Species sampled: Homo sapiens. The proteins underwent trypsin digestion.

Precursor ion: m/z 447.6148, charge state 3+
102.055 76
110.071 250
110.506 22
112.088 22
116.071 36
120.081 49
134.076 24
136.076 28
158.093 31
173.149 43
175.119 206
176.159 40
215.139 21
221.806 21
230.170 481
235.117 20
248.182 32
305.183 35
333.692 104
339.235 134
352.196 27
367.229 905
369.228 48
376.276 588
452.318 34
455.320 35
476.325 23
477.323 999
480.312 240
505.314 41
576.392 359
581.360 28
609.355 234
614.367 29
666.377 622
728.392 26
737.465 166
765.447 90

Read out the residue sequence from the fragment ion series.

The neutral mass calculated from the precursor m/z 447.6148 and charge 3+ is 1339.823 Da.

y series read C-terminus first; origin at water plus a proton (19.018):
y1 376.276: +357.258 = K(+229.16)
y2 477.323: +101.047 = T
y3 576.392: +99.069 = V
Spacing between the final y ion and MH+: 764.44 = an open gap

b series, N-terminal end first, starting from the mass of a proton (1.007):
b1 367.229: +366.222 = H with the terminal +229.16
b2 480.312: +113.083 = L/I
b3 609.355: +129.043 = E
b4 666.377: +57.022 = G
b5 765.447: +99.070 = V
How far from the last b ion to MH+ minus water? 557.37 = an open gap

Peptide matched to the spectrum: [TMT6plex]-HLEGVVTK[TMT6plex], computed mass 1339.823 Da. Note that the steps do not separate L from I.

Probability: 0.99
Fragment matches:
ion	m/z
imm E	102.055
imm H	110.071
intact tag	230.170
b3++	305.183
b4++	333.692
a1	339.235
b1	367.229
y1	376.276
a2	452.318
y2	477.323
b2	480.312
y3	576.392
a3	581.360
b3	609.355
b4	666.377
b5	765.447